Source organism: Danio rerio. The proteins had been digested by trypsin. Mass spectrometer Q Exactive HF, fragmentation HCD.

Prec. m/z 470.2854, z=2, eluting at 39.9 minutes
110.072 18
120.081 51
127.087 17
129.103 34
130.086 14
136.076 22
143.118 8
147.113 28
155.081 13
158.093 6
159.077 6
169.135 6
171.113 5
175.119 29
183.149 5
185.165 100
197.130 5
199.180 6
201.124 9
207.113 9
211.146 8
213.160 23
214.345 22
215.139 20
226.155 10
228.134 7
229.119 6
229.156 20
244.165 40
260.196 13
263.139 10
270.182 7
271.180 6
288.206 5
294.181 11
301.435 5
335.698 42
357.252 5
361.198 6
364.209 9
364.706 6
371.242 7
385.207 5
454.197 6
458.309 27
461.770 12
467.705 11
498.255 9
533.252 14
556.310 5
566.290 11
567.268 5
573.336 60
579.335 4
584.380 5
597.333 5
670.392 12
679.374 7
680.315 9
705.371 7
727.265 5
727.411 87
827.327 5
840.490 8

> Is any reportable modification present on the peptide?
Yes, the peptide is modified: deamidation on N5.

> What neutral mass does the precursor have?
Result 938.556 Da; calc: (m/z − 1.00728) × 2.

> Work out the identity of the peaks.
| m/z | ion |
|---|---|
| 175.119 | y1 +R |
| 288.206 | y2 +L |
| 458.309 | y4 +GL |
| 573.336 | y5 +N[+0.9840] |
| 670.392 | y6 +P |
| 335.698 | y6(2+) |
| 727.411 | y7 +G |
| 364.209 | y7(2+) |
| 840.490 | y8 +I |
| 213.160 | b2 +VI |
| 270.182 | b3 +G |
| 158.093 | y1-NH3 |
| 271.180 | y2-NH3 |
| 556.310 | y5-NH3 |
| 185.165 | a2 |
| 461.770 | prec-NH3(2+) |
| 127.087 | internal GP-CO |
| 143.118 | internal IG-CO |
| 155.081 | internal GP |
| 171.113 | internal IG |

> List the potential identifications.
VIGPN[+0.9840]GLLR (99%)

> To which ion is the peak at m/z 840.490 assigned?
m/z 840.490 is assigned as y8, that is, the last 8 residues (IGPNGLLR), charge 1+.

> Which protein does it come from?
Canalicular multispecific organic anion transporter 1 (abcc2, F1DB26), residues 822 to 830.

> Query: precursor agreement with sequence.
Calculation gives m/z 470.2847, hence an error of +1.4 ppm.